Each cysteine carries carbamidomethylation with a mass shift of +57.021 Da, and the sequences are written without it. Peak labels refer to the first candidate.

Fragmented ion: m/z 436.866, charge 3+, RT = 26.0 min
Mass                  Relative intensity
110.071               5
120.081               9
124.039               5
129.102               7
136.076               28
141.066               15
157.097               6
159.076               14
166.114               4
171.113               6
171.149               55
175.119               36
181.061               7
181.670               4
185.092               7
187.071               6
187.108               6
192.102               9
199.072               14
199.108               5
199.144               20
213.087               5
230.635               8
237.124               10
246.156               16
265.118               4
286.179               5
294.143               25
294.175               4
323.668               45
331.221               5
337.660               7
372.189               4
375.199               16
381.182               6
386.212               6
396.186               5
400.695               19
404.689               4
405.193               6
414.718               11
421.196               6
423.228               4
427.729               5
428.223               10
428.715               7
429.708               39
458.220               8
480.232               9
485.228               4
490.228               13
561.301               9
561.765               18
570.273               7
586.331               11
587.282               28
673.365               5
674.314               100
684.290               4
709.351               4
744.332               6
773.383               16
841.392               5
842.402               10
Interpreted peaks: 175.119 y1; 331.221 y2; 166.114 y2 2+; 230.635 y3 2+; 323.668 y5 2+; 381.182 y6 2+; 429.708 y7 2+; 480.232 y8 2+; 561.765 y9 2+; 187.071 b2; 744.332 y6-NH3; 421.196 y7-NH3 2+; 159.076 a2; 136.076 Y immonium
Rank 1: GEYTPDGEERR
Chance of being right: 99%
PTMs: none
Share of listed intensity explained: 28%
Cleavages seen: 8 of 10
Source protein: Neutral ceramidase (Rv0669c, O06769)
Residues: 317-327
Protein's organism: Mycobacterium tuberculosis
Order not shown by the fragments: G1-E2, G7-E8
Further peaks fit a co-eluting peptide: VVSPDEAR, charge 2, m/z 436.73; its peaks: 199.144 b2; 246.156 y2; 286.179 b3; 375.199 y3; 490.228 y4; 587.282 y5; 674.314 y6; 773.383 y7

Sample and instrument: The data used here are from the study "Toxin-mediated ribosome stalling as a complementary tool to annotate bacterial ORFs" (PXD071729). The material is from Mycobacterium tuberculosis H37Rv. Cleaved with trypsin. Run on Orbitrap Eclipse.